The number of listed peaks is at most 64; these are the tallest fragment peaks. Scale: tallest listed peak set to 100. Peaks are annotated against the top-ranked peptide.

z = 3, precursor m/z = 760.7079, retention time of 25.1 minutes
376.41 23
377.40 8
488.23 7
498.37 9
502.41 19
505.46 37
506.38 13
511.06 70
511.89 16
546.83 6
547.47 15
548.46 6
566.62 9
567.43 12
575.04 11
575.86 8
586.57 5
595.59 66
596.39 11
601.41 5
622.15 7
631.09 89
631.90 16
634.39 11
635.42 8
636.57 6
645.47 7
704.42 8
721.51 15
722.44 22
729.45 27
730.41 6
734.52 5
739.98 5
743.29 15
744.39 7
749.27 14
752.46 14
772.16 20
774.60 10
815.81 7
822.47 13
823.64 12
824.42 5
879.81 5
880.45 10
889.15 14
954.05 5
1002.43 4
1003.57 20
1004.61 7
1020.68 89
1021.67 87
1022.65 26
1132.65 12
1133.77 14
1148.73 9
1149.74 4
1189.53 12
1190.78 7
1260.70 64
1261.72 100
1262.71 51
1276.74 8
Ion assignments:
y1: 376.41
y1 13C: 377.40
y2: 505.46
y2 13C: 506.38
y7++: 511.06
b3: 547.47
b3 13C: 548.46
y9++: 575.04
b9-H2O++: 586.57
b9++: 595.59
b10++: 631.09
y3: 634.39
y4: 721.51
y5: 822.47
b7: 1003.57
b7 13C: 1004.61
y7: 1020.68
b8: 1132.65
y9: 1148.73
y9 13C: 1149.74
b9: 1189.53
b10: 1260.70
Best candidate: (+229.16)-ESTPETEEGAPTTSEEK(+229.16) (prob. 99%)
Modifications: a TMT 6/10/11-plex tag on the N-terminus and a TMT 6/10/11-plex tag on K17 | Molecular formula: C89[13C]8H156N20[15N]2O40 | Precursor error: -1.7 ppm | Matched intensity: 48% | Bonds covered: 10 of 16 | Protein match: Small muscular protein (Smpx, Q9DC77) | Protein positions: 35-51 | Protein's organism: Mus musculus | Order taken from the database: E1-T3, P4-E7, P11-T12

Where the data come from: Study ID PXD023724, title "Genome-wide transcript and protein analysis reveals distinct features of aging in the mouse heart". Derived from Mus musculus. The sample: strain: Diversity Outbred; material: heart; mixed in run: 10 mice of ages 6, 12 and 18 months, both sexes. The protease here was trypsin. Setup: Orbitrap Fusion, CID. Fragment masses are of low resolution, good to about 0.5 m/z.